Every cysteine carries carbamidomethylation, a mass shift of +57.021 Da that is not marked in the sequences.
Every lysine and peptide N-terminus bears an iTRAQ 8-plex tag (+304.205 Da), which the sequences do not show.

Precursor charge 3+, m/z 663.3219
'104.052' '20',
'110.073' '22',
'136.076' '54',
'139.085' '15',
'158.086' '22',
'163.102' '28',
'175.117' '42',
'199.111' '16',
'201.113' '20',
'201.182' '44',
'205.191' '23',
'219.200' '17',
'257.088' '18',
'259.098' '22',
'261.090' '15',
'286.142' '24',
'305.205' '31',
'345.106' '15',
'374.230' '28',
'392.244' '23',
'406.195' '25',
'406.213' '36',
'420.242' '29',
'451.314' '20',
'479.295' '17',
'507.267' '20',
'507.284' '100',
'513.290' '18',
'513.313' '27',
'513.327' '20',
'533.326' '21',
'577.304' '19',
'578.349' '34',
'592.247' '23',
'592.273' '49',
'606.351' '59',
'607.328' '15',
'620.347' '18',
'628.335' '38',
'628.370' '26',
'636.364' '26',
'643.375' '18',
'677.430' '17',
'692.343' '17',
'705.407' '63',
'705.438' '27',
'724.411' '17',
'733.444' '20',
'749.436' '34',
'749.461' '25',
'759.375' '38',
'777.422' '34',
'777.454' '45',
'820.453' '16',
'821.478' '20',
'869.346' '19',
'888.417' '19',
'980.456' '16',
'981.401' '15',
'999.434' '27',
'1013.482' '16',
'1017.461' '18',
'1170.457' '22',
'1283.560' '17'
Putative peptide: STGGGLMEEMNAM[+15.9949]LAR [65%]; alternatively STGGGLMEEM[+15.9949]NAMLAR [15%]; alternatively STGGGLM[+15.9949]EEMNAMLAR [5%]
Localization is not certain.
Protein: WH1 domain-containing protein (VASP, A0ABI8AJN7) | Protein positions: 261-276 | Protein's organism: Felis catus
Peak identities for the leading candidate:
'104.052' '20' "Imm-M",
'110.073' '22' "?",
'136.076' '54' "?",
'139.085' '15' "?",
'158.086' '22' "?",
'163.102' '28' "?",
'175.117' '42' "y(1)+",
'199.111' '16' "?",
'201.113' '20' "?",
'201.182' '44' "?",
'205.191' '23' "?",
'219.200' '17' "?",
'257.088' '18' "?",
'259.098' '22' "?",
'261.090' '15' "?",
'286.142' '24' "?",
'305.205' '31' "?",
'345.106' '15' "?",
'374.230' '28' "?",
'392.244' '23' "b(1)+",
'406.195' '25' "?",
'406.213' '36' "?",
'420.242' '29' "?",
'451.314' '20' "?",
'479.295' '17' "?",
'507.267' '20' "?",
'507.284' '100' "?",
'513.290' '18' "?",
'513.313' '27' "?",
'513.327' '20' "?",
'533.326' '21' "?",
'577.304' '19' "y(5)+",
'578.349' '34' "?",
'592.247' '23' "?",
'592.273' '49' "?",
'606.351' '59' "?",
'607.328' '15' "b(4)+",
'620.347' '18' "?",
'628.335' '38' "?",
'628.370' '26' "?",
'636.364' '26' "?",
'643.375' '18' "?",
'677.430' '17' "?",
'692.343' '17' "?",
'705.407' '63' "?",
'705.438' '27' "?",
'724.411' '17' "?",
'733.444' '20' "?",
'749.436' '34' "a(6)+",
'749.461' '25' "?",
'759.375' '38' "?",
'777.422' '34' "b(6)+",
'777.454' '45' "?",
'820.453' '16' "?",
'821.478' '20' "?",
'869.346' '19' "?",
'888.417' '19' "?",
'980.456' '16' "?",
'981.401' '15' "?",
'999.434' '27' "?",
'1013.482' '16' "?",
'1017.461' '18' "?",
'1170.457' '22' "?",
'1283.560' '17' "?"

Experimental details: Sampled organism(s): Felis catus. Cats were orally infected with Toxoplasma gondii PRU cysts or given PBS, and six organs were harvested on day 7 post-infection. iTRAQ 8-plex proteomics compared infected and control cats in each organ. Conditions of this sample: time: 7 days post-infection. Cleavage enzyme: trypsin. The data come from TripleTOF 5600.